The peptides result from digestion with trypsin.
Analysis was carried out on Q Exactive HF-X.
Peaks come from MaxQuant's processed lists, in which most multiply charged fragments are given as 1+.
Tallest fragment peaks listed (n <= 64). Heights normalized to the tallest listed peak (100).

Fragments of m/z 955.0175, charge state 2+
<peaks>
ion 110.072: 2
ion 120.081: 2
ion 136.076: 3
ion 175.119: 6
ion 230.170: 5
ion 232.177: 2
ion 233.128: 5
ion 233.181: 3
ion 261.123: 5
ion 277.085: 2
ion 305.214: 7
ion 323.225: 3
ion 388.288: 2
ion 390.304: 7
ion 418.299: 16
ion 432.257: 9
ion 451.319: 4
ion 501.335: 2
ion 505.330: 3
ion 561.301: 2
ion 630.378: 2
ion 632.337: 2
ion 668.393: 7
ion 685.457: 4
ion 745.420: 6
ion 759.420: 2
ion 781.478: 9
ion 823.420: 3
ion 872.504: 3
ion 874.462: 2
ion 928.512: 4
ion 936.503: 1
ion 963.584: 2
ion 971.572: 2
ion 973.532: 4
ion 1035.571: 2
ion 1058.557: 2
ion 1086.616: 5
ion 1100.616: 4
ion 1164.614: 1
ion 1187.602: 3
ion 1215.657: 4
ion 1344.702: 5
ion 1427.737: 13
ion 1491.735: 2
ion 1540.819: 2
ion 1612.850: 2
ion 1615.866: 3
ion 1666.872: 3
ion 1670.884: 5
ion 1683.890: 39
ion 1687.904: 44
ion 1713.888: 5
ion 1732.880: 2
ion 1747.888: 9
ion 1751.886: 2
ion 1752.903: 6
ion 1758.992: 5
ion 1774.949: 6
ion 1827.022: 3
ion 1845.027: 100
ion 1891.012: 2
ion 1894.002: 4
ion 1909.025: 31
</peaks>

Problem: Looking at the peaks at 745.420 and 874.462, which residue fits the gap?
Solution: With a residue mass of 129.043, glutamate (E) matches the gap of 129.042.

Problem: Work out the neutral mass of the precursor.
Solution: In daltons, 1908.020, from (m/z − 1.00728) × 2.

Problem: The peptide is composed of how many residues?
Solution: 14 residues in total.

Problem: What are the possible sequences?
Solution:
  [TMTpro]-LM[Oxidation]EEIVELAESGIR (prob. 99%)

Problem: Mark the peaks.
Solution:
175.119: y1
305.214: cleaved tag
390.304: a1
418.299: b1
432.257: y4
501.335: b2-CH4SO
561.301: y5
630.378: b3-CH4SO
632.337: y6
745.420: y7
759.420: b4-CH4SO
823.420: b4
872.504: b5-CH4SO
874.462: y8
936.503: b5
971.572: b6-CH4SO
973.532: y9
1035.571: b6
1086.616: y10
1100.616: b7-CH4SO
1164.614: b7
1215.657: y11
1344.702: y12
1427.737: y13-CH4SO
1491.735: y13
1909.025: prec

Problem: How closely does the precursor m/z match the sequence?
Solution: The theoretical value, m/z 955.0172, yields a relative error of +0.3 ppm.

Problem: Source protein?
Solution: Ryanodine receptor 2 (RYR2, A0A9F5IKN2), residues 3130 to 3143.

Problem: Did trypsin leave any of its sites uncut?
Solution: None present.

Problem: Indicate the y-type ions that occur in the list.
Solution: y1, y4, y5, y6, y7, y8, y9, y10, y11, y12 and y13.